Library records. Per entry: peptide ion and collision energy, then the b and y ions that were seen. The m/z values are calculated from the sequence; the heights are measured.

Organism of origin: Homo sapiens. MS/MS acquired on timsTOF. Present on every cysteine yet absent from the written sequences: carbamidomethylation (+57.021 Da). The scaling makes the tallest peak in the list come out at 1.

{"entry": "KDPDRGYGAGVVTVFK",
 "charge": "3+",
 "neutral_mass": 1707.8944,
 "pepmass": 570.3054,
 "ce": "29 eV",
 "masses": [294.181, 439.261, 456.209, 494.297, 558.775, 593.366, 608.309, 658.833, 692.434, 733.394, 781.902, 790.907, 889.416, 960.453, 1017.475],
 "heights": [0.38, 0.22, 0.40, 0.42, 0.41, 0.41, 0.43, 0.63, 0.10, 0.57, 0.51, 1.00, 0.26, 0.21, 0.30],
 "label": ["y2", "y9++", "b4", "y4", "b11++", "y5", "b12++", "b13++", "y6", "y14++", "b15++", "y15++", "b8", "b9", "b10"]}

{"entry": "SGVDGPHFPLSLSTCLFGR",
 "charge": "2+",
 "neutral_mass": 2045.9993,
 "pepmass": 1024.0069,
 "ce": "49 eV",
 "masses": [492.293, 650.289, 652.324, 753.371, 797.358, 840.403, 953.487, 1007.495, 1040.519, 1250.656, 1397.725],
 "heights": [0.68, 0.46, 0.79, 0.62, 0.50, 1.00, 0.39, 0.58, 0.83, 0.31, 0.43],
 "label": ["y4", "b7", "y5", "y6", "b8", "y7", "y8", "b10", "y9", "y11", "y12"]}

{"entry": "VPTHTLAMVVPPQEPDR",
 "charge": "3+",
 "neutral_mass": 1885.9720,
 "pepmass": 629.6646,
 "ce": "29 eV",
 "masses": [371.180, 419.706, 475.760, 516.241, 525.294, 644.300, 720.404, 741.353, 838.405, 851.444, 937.474, 950.513, 1049.581],
 "heights": [0.95, 0.56, 0.49, 0.34, 0.64, 0.26, 0.29, 0.45, 0.33, 0.37, 0.30, 1.00, 0.19],
 "label": ["y6++", "y7++", "b9++", "y4", "b10++", "y5", "b7", "y6", "y7", "b8", "y8", "b9", "b10"]}

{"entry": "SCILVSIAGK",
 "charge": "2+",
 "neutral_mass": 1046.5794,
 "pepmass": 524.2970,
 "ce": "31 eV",
 "masses": [248.070, 275.171, 361.154, 388.255, 475.287, 573.307, 574.356, 660.339, 687.440, 800.524, 960.555],
 "heights": [0.14, 0.99, 0.82, 0.37, 1.00, 0.64, 0.76, 0.99, 0.97, 0.99, 0.79],
 "label": ["b2", "y3", "b3", "y4", "y5", "b5", "y6", "b6", "y7", "y8", "y9"]}

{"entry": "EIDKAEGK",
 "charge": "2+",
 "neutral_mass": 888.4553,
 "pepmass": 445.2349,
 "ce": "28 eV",
 "masses": [204.134, 333.177, 404.214, 532.309, 557.293, 647.336, 686.336, 743.357, 760.420],
 "heights": [0.27, 0.59, 0.41, 0.62, 0.46, 1.00, 0.50, 0.46, 0.27],
 "label": ["y2", "y3", "y4", "y5", "b5", "y6", "b6", "b7", "y7"]}

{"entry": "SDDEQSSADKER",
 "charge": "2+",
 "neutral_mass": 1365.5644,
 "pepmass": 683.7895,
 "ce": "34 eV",
 "masses": [318.093, 432.257, 447.136, 547.283, 575.194, 705.353, 792.385],
 "heights": [1.00, 0.35, 0.11, 0.44, 0.12, 0.34, 0.42],
 "label": ["b3", "y3", "b4", "y4", "b5", "y6", "y7"]}

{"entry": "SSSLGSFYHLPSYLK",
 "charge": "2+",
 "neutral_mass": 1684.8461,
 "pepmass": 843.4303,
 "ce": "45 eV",
 "masses": [260.197, 423.260, 510.292, 519.241, 607.345, 720.429, 829.373, 857.488, 966.432, 1020.551, 1079.516, 1167.620, 1263.600, 1311.673, 1426.664],
 "heights": [0.48, 1.00, 0.83, 0.55, 0.85, 0.58, 0.62, 0.18, 0.50, 0.58, 0.31, 0.34, 0.19, 0.31, 0.31],
 "label": ["y2", "y3", "y4", "b6", "y5", "y6", "b8", "y7", "b9", "y8", "b10", "y9", "b12", "y11", "b13"]}

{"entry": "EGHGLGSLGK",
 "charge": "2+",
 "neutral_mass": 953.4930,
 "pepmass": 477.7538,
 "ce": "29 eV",
 "masses": [317.218, 324.130, 461.272, 551.257, 631.377, 638.289, 751.373, 768.436, 825.458],
 "heights": [1.00, 0.72, 0.63, 0.88, 0.89, 0.49, 0.38, 0.82, 0.38],
 "label": ["y3", "b3", "y5", "b6", "y7", "b7", "b8", "y8", "y9"]}